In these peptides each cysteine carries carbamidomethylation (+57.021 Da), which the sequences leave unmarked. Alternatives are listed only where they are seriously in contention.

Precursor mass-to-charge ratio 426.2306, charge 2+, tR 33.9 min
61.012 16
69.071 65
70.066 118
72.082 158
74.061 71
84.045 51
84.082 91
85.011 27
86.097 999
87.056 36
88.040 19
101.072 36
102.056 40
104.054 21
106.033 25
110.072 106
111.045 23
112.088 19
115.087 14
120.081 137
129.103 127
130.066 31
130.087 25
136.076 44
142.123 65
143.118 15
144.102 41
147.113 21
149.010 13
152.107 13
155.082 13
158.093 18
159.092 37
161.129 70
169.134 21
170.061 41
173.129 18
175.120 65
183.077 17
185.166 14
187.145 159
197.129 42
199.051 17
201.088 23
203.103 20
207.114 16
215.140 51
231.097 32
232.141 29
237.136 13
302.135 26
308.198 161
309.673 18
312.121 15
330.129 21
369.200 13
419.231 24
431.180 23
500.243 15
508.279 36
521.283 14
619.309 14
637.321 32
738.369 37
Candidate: ITEAEFK(+14.02)
Match probability: 0.45
Ions assigned: 161.129 is y1+; 308.198 is y2+; 508.279 is y4+; 637.321 is y5+; 738.369 is y6+; 215.140 is b2+; 143.118 is y1-H2O+; 144.102 is y1-NH3+; 419.231 is y3-H2O+; 619.309 is y5-H2O+; 197.129 is b2-H2O+; 187.145 is a2+; 183.077 is int. EA-H2O; 201.088 is int. EA; 203.103 is int. TE-CO; 231.097 is int. TE; 302.135 is int. TEA; 312.121 is int. EAE-H2O; 330.129 is int. EAE; 431.180 is int. TEAE; 74.061 is imm(T); 84.045 is imm(E-H2O); 86.097 is imm(L/I); 102.056 is imm(E); 120.081 is imm(F)

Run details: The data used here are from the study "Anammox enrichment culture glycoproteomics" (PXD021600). Organisms in this study: Candidatus Kuenenia stuttgartensis and Candidatus Brocadia sapporoensis. The study characterises the surface-layer protein glycosylation of anammox bacteria, mainly Ca. Kuenenia stuttgartiensis, using a new untargeted glycoproteomics approach that bins glycan masses from high-resolution shotgun proteomics data. Enrichment culture biomass and a gel-isolated putative surface-layer protein of Ca. Brocadia sapporoensis were analysed. Bead-beating lysis, TCA precipitation, reduction/alkylation, trypsin digestion, HLB desalting, optional ZIC glycopeptide enrichment or in-gel digestion; nanoLC C18 on Q Exactive Plus, DDA top10 (MS2 17K or 140K resolution). Recorded for this sample: material: enrichment culture biomass. The proteins underwent trypsin digestion. Fragmentation: HCD.